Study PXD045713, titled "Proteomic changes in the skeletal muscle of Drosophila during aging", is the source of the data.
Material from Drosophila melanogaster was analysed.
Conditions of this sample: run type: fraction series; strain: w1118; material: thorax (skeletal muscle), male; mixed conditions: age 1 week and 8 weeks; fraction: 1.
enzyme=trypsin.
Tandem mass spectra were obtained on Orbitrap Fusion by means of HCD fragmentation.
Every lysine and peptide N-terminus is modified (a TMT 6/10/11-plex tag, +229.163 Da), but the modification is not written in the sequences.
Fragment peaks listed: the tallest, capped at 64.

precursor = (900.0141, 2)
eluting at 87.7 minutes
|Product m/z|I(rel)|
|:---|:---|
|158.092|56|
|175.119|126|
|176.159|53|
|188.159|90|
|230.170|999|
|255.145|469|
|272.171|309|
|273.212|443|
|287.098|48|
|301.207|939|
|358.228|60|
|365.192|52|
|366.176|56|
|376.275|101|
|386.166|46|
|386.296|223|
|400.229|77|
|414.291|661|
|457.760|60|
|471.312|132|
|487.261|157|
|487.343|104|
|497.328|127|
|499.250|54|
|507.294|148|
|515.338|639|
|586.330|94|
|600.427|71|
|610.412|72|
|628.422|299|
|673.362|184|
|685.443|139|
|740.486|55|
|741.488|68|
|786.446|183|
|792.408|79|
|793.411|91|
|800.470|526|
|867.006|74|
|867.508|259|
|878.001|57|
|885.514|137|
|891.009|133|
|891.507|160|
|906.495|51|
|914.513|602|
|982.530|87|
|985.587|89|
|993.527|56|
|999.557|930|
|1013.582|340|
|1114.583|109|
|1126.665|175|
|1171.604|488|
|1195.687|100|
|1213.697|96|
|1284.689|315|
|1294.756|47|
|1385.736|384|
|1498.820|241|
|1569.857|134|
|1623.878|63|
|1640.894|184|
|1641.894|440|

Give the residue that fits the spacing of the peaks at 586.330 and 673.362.
The separation is 87.032, consistent with serine (S) at residue mass 87.032.

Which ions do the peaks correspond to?
y1 +R = 175.119, y2 +P = 272.171, y3 +Q = 400.229, y4 +S = 487.261, y5 +V = 586.330, y6 +S = 673.362, y7 +L = 786.446, y8 +V = 885.514, y9 +N = 999.557, y10 +D = 1114.583, y11 +G = 1171.604, y12 +L = 1284.689, y13 +T = 1385.736, y14 +L = 1498.820, b1 +A = 301.207, b2 +L = 414.291, b3 +T = 515.338, b4 +L = 628.422, b5 +G = 685.443, b6 +D = 800.470, b7 +N = 914.513, b8 +V = 1013.582, b9 +L = 1126.665, b10 +S = 1213.697, y1-NH3 = 158.092, y2-NH3 = 255.145, y8-H2O = 867.508, y9-NH3 = 982.530, b3-H2O = 497.328, b4-H2O = 610.412, b10-H2O = 1195.687, b11-H2O = 1294.756, a1 = 273.212, a2 = 386.296, a3 = 487.343, a4 = 600.427, a8 = 985.587, precursor-H2O++ = 891.009, precursor-NH3++ = 891.507, int. GDN = 287.098, int. GDNV = 386.166, tag ion = 230.170

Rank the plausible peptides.
ALTLGDNVLSVSQPR (0.99)

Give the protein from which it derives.
DNA-binding protein modulo (mod, P13469), residues 236 to 250.